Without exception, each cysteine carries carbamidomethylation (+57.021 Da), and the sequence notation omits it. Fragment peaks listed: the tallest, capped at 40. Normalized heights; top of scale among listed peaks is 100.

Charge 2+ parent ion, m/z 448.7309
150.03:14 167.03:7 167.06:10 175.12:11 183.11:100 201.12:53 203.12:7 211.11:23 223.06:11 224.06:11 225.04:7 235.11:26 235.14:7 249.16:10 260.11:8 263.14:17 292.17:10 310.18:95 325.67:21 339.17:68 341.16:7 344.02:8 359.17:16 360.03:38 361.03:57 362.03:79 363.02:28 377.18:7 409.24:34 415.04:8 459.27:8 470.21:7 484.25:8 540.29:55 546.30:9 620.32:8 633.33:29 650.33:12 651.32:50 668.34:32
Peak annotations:
  310.18 y2
  409.24 y3
  540.29 y4
  668.34 y5
  292.17 y2-H2O
  651.32 y5-NH3
  211.11 b2-H2O
  339.17 b3-H2O
  470.21 b4-H2O
  201.12 a2
  235.14 int. VY-CO
  260.11 int. QM
  263.14 int. VY
  359.17 int. VQM
Best hit: EVQMVYK [very strong]
Modified residues: none | Calculated monoisotopic mass: 895.4473 Da | Intensity explained: 47% | Backbone bonds with an ion: 4 of 6 | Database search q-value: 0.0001 | Neutral mass: 895.447 Da | Stretches of unproven order: E1-V2, Y6-K7

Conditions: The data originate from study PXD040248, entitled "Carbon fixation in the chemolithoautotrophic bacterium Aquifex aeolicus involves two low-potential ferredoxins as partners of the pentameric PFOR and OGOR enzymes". The sample was prepared from Aquifex aeolicus. Sample details: strain: VF5; material: cells; medium: SME mineral medium with thiosulfate under H2/CO2; time: late exponential phase; extract: total protein extract (5% SDS), S-Trap digestion. Digested with trypsin. Spectra from Q Exactive, fragmentation method HCD.